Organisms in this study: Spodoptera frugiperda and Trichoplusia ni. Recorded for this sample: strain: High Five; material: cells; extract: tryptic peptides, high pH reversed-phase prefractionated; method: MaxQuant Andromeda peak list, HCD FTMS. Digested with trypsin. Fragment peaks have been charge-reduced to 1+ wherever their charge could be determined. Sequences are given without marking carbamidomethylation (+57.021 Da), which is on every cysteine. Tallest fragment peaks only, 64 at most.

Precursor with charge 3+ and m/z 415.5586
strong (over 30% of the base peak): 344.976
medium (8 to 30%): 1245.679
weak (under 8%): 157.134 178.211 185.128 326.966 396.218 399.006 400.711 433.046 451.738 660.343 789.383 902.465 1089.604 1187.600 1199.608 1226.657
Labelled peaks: {"y5": 660.343, "y6": 789.383, "y7": 902.465, "y7^2": 451.738, "b2": 185.128, "a2": 157.134}
Best hit: LASAIEDNQRK
Reliability: strong
PTMs: none
Precursor mass error: +1.5 ppm
Matched intensity: 10%
Bonds covered: 4 of 10
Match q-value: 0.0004
Neutral mass: 1243.654 Da
Residues the ladder does not order: L1-A2, S3-A4, D7-K11